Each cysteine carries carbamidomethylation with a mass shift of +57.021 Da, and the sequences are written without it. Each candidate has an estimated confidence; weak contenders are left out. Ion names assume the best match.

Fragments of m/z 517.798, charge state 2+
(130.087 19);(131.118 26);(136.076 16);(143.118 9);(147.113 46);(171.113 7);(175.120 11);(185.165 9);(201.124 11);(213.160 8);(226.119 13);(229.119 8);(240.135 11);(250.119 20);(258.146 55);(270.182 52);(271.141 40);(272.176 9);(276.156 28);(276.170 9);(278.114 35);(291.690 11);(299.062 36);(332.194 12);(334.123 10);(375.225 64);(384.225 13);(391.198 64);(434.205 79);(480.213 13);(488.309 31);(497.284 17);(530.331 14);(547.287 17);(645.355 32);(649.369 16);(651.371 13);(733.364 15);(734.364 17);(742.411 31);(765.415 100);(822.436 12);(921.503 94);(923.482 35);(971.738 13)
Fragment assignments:
* 130.087 = y1-NH3+
* 136.076 = Imm-Y
* 147.113 = y1+
* 185.165 = int IV-CO
* 201.124 = int VE-CO
* 213.160 = int IV
* 229.119 = int VE
* 250.119 = int NY-CO
* 258.146 = y2-H2O+
* 270.182 = b2+
* 271.141 = int K[+27.9949]N
* 276.156 = y2+
* 278.114 = int NY
* 375.225 = y3+
* 384.225 = b3+
* 391.198 = int NYI
* 434.205 = int K[+27.9949]NY
* 488.309 = y4+
* 547.287 = b4+
* 651.371 = y5+
* 742.411 = b6-NH3+
* 765.415 = y6+
* 921.503 = y7+
Plausible peptides:
* IK[+27.9949]NYIVEK (0.85)
* [+27.9949]-IKNYIVEK (0.05)
Modified residues: formylation on K2 | Bonds covered: 7 of 7 | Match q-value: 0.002 | Measured neutral mass: 1033.581 Da | Order not shown by the fragments: none

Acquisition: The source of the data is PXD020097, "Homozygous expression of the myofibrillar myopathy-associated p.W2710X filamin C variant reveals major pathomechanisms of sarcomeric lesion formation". The sample material stems from Mus musculus. Proteolysis was carried out with trypsin. The instrument was Q Exactive.